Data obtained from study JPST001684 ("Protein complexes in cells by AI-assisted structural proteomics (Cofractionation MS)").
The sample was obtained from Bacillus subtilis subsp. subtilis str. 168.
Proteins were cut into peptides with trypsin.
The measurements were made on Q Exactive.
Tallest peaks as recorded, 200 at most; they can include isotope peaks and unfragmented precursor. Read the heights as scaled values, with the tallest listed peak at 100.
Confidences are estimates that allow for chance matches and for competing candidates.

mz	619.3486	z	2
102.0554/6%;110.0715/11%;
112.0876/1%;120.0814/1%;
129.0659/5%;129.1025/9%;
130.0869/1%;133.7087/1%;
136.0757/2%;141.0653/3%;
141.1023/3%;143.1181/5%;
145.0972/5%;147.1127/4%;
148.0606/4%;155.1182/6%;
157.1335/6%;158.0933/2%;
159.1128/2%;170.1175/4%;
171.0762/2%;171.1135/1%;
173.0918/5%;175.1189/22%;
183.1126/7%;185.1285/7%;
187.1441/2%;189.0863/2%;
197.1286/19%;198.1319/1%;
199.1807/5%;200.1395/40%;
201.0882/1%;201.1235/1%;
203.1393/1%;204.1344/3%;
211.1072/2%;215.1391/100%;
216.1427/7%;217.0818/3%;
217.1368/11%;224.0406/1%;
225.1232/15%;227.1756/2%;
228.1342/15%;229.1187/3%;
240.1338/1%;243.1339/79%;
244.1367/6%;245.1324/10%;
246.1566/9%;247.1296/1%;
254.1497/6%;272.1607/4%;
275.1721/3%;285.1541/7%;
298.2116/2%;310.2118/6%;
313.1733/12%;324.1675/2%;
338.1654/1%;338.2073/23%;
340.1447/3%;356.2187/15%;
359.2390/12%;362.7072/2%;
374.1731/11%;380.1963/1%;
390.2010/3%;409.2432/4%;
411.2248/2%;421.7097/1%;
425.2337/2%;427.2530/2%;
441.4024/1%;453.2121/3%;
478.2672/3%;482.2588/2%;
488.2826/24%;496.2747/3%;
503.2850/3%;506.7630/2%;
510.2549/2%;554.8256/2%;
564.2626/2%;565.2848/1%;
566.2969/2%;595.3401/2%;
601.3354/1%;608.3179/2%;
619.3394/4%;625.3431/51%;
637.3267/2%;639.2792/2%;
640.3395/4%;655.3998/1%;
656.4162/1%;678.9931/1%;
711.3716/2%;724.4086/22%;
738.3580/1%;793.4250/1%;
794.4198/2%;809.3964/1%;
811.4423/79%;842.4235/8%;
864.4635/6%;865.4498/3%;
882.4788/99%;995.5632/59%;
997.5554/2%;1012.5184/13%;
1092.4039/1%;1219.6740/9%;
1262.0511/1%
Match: ELLASVHEIAR (very high)
Modified residues: none | Chemical formula: C54H92N16O17 | Theoretical neutral mass: 1236.6826 Da | Mass error: +0.0 ppm | Matched intensity: 70% | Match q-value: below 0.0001 | Source protein: Agmatinase (speB, P70999) | Protein positions: 240-250 | Organism: Bacillus subtilis
Fragment annotation: 102.0554 (a1+), 110.0715 (imm. H), 112.0876 (imm. R-NH3), 157.1335 (int. LA-CO), 158.0933 (y1-NH3+), 175.1189 (y1+), 185.1285 (int. LA), 199.1807 (int. LL-CO), 215.1391 (a2+), 216.1427 (a2+ isotope), 225.1232 (b2-H2O+), 227.1756 (int. LL), 243.1339 (b2+), 244.1367 (b2+ isotope), 246.1566 (y2+), 254.1497 (int. LAS-H2O), 272.1607 (int. LAS), 298.2116 (int. LLA), 313.1733 (y5++), 324.1675 (int. SVH), 338.2073 (b3-H2O+), 356.2187 (b3+), 359.2390 (y3+), 362.7072 (y6++), 409.2432 (b4-H2O+), 427.2530 (b4+), 453.2121 (int. SVHE), 488.2826 (y4+), 496.2747 (b5-H2O+), 554.8256 (y10++), 595.3401 (b6-H2O+), 608.3179 (y5-NH3+), 625.3431 (y5+), 724.4086 (y6+), 793.4250 (y7-H2O+), 794.4198 (y7-NH3+), 811.4423 (y7+), 864.4635 (y8-H2O+), 865.4498 (y8-NH3+), 882.4788 (y8+), 995.5632 (y9+)